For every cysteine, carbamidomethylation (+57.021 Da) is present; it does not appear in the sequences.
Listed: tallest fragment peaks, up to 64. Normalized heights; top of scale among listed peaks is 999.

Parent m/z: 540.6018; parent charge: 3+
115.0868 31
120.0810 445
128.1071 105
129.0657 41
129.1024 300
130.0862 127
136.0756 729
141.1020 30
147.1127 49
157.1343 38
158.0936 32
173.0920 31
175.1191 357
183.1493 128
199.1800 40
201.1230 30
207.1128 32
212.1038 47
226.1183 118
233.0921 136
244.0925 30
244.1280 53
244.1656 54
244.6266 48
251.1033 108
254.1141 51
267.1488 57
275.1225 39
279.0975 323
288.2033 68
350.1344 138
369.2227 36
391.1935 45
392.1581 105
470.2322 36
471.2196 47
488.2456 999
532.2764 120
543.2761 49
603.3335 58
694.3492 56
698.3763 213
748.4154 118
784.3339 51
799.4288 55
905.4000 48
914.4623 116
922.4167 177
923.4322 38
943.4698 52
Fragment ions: Imm-Y = 136.08; y1-NH3 = 158.09; y1 = 175.12; int(DK) = 244.13; y4 2+ = 244.63; a2 = 251.10; b2 = 279.10; b3 = 350.13; y3 = 391.19; y4-H2O = 470.23; y4-NH3 = 471.22; y4 = 488.25; y6 = 698.38; y7 = 799.43; y8 = 914.46; b8 = 922.42
Plausible peptides:
1) YDAIDKDTPIPTDR [0.99]
PTMs: none
Explained intensity: 56%
Bond coverage: 8 of 13
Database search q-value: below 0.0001
Organism: Mus musculus
Measured neutral mass: 1618.784 Da

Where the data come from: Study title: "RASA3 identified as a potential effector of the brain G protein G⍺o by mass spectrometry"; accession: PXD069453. organism=Mus musculus. Sample details: material: whole brain lysate immunoprecipitate; treatment: control IgG IP; extract: gel plug in-gel tryptic digest. Cleavage enzyme: trypsin. Measured on Q Exactive Plus.